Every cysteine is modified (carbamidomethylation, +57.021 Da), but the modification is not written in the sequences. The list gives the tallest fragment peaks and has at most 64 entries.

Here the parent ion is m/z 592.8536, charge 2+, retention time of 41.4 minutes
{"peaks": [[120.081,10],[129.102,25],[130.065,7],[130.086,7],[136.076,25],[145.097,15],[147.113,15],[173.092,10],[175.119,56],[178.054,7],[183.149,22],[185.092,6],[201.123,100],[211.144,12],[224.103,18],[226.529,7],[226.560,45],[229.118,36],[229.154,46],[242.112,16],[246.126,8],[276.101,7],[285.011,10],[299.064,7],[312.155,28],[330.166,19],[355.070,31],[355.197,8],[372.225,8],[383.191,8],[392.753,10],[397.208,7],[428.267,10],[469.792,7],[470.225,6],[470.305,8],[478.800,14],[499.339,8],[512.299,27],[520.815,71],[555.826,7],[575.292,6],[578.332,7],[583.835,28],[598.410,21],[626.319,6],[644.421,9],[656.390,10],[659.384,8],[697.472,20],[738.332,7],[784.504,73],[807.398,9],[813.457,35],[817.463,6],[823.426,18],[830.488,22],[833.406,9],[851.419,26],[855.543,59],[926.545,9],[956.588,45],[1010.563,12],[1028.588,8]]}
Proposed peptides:
1. DLTASVVRPVK (confidence 0.99)
Modified residues: none | Theoretical neutral mass: 1183.6925 Da | Mass error: +0.1 ppm | Bond coverage: 7 of 10 | Protein: beta-glucosidase (CBS1_03500, A0ABX5QRK7) | Residues: 652-662 | Observed mass: 1183.693 Da
Matched peaks: 129.102 [y1-H2O], 130.086 [y1-NH3], 145.097 [int. TA-CO], 147.113 [y1], 173.092 [int. TA], 201.123 [a2], 229.118 [b2], 229.154 [y2-NH3], 312.155 [b3-H2O], 330.166 [b3], 383.191 [b4-H2O], 392.753 [y7++], 469.792 [y9-H2O++], 470.225 [b5-H2O], 478.800 [y9++], 499.339 [y4], 598.410 [y5], 697.472 [y6], 784.504 [y7], 855.543 [y8], 956.588 [y9]

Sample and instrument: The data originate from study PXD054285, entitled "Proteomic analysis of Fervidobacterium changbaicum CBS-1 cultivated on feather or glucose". The sample originates from Fervidobacterium changbaicum. Sample conditions: strain: CBS-1; genome: CP026721. Enzyme: trypsin. MS used: Orbitrap Exploris 480.